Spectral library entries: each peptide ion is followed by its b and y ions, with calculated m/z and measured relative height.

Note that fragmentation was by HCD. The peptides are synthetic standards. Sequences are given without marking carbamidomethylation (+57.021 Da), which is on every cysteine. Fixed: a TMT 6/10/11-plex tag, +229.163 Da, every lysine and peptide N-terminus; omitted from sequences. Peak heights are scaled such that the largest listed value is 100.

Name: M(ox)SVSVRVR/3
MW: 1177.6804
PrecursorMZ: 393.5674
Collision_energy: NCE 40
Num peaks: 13
175.119 100 y1
215.648 4 y3++
265.182 15 y4++
274.187 41 y2
308.698 13 y5++
358.232 88 y6++
377.206 12 b1
401.748 62 y7++
464.238 10 b2
529.357 4 y4
616.389 22 y5
715.457 4 y6
802.489 10 y7

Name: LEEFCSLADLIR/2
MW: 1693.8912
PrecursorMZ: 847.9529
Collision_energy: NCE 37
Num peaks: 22
175.119 60 y1
288.203 7 y2
343.254 30 b1
401.287 100 y3
472.297 30 b2
516.314 7 y4
587.351 5 y5
601.339 33 b3
700.435 5 y6
748.408 18 b4
787.467 9 y7
908.439 16 b5
947.498 11 y8
995.471 23 b6
1094.566 17 y9
1108.555 9 b7
1179.592 8 b8
1223.609 15 y10
1294.619 44 b9
1352.651 21 y11
1407.703 7 b10
1520.787 8 b11

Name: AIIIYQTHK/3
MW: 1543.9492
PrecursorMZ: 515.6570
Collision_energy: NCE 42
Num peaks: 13
257.171 23 y2++
301.207 24 b1
307.695 4 y3++
376.276 100 y1
414.291 75 b2
513.335 35 y2
527.375 100 b3
614.382 21 y3
640.460 50 b4
742.441 5 y4
803.523 9 b5
905.504 3 y5
931.581 3 b6

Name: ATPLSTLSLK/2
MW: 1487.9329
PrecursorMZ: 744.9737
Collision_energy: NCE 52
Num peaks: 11
301.207 100 b1
376.276 27 y1
402.255 45 b2
489.360 7 y2
499.308 1 b3
576.392 8 y3
612.392 6 b4
689.476 2 y4
699.424 5 b5
790.524 1 y5
800.472 1 b6

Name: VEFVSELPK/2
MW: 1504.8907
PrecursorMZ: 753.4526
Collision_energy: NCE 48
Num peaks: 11
329.239 62 b1
376.276 39 y1
458.281 100 b2
473.328 68 y2
586.413 6 y3
605.350 42 b3
704.418 21 b4
791.450 15 b5
802.487 2 y5
920.493 8 b6
1033.577 1 b7

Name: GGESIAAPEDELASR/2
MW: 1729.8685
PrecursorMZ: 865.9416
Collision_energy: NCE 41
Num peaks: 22
175.119 60 y1
262.151 16 y2
287.192 19 b1
333.188 15 y3
344.213 17 b2
446.272 49 y4
473.256 51 b3
560.288 77 b4
575.315 100 y5
673.372 51 b5
690.342 18 y6
744.409 77 b6
815.446 55 b7
819.384 1 y7
916.437 20 y8
987.474 11 y9
1041.541 3 b9
1058.511 13 y10
1156.568 7 b10
1171.595 3 y11
1258.627 7 y12
1285.611 4 b11

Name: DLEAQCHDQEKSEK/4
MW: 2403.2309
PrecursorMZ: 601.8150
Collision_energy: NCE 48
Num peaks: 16
345.197 52 b1
376.276 22 y1
458.281 37 b2
475.308 7 y4++
486.937 2 y8+++
505.318 8 y2
539.829 9 y5++
587.324 100 b3
592.350 20 y3
599.772 5 b8++
603.858 16 y6++
658.361 43 b4
661.372 17 y7++
729.901 5 y8++
786.419 27 b5
946.450 7 b6

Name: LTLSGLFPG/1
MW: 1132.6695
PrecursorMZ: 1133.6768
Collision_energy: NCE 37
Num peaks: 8
173.092 5 y2
343.254 20 b1
444.302 26 b2
557.386 28 b3
644.418 25 b4
701.440 61 b5
814.524 100 b6
961.592 66 b7

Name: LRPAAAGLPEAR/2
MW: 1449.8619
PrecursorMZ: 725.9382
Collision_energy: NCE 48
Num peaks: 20
175.119 87 y1
246.156 100 y2
343.254 31 b1
405.263 6 b6++
433.774 23 b7++
472.251 17 y4
490.316 5 b8++
499.355 13 b2
538.843 3 b9++
585.336 3 y5
603.364 3 b10++
642.357 7 y6
713.394 4 y7
738.482 3 b5
784.431 5 y8
809.519 4 b6
855.468 4 y9
866.541 27 b7
979.625 5 b8
1205.720 5 b10

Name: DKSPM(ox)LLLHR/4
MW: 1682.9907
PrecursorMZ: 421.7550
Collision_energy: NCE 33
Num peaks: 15
156.593 2 y2++
175.119 16 y1
213.135 3 y3++
269.677 2 y4++
312.178 17 y2
345.197 7 b1
351.731 11 b2++
395.247 100 b3++
425.262 56 y3
443.774 2 b4++
517.291 55 b5++
538.346 23 y4
573.833 19 b6++
630.375 3 b7++
651.430 10 y5

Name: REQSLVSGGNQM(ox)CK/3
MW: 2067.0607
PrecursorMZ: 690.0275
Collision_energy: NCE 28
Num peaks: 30
258.161 10 b2++
268.657 4 y2++
322.190 7 b3++
342.175 10 y3++
365.706 13 b4++
376.276 41 y1
386.271 5 b1
406.204 22 y4++
422.248 22 b5++
463.225 13 y5++
471.782 67 b6++
491.736 9 y6++
515.298 33 b7++
520.247 15 y7++
536.306 68 y2
543.809 16 b8++
563.763 29 y8++
572.320 12 b9++
629.341 56 b10++
683.342 41 y3
693.370 100 b11++
766.888 30 b12++
811.400 9 y4
843.489 10 b5
846.903 9 b13++
942.557 16 b6
1029.589 9 b7
1039.486 5 y7
1126.518 12 y8
1257.675 10 b10

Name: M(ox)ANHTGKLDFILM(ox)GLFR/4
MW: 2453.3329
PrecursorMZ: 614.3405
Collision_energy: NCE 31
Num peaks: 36
175.119 16 y1
320.168 8 y5++
322.187 5 y2
350.176 61 b4++
376.710 16 y6++
377.206 11 b1
400.700 37 b5++
405.562 16 b7+++
429.210 5 b6++
443.257 18 b8+++
448.243 3 b2
481.599 100 b9+++
492.293 50 y4
530.622 84 b10+++
562.286 37 b3
568.317 82 b11+++
606.011 34 b12+++
631.692 11 y14+++
639.328 55 y5
655.023 8 b13+++
664.381 3 b8++
674.030 11 b14+++
699.345 13 b4
721.895 13 b9++
752.412 68 y6
760.748 5 b16+++
795.429 16 b10++
799.471 8 y11++
827.981 89 y12++
851.971 16 b11++
865.496 18 y7
878.505 68 y13++
947.035 5 y14++
1012.565 37 y8
1127.592 8 y9
1240.676 5 y10

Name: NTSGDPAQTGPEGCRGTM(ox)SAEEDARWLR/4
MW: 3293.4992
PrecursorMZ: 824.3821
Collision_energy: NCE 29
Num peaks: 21
175.119 13 y1
344.213 5 b1
351.214 72 y5++
408.727 5 y6++
445.261 3 b2
473.249 10 y7++
474.282 3 y3
637.625 5 y16+++
704.341 100 b5
765.680 3 y20+++
801.394 3 b6
864.396 49 y23+++
872.431 15 b7
1000.490 5 b8
1020.455 3 y17++
1040.803 5 b27+++
1097.492 3 y19++
1158.559 3 b10
1175.516 5 b21++
1297.550 10 b23++
1384.654 3 b12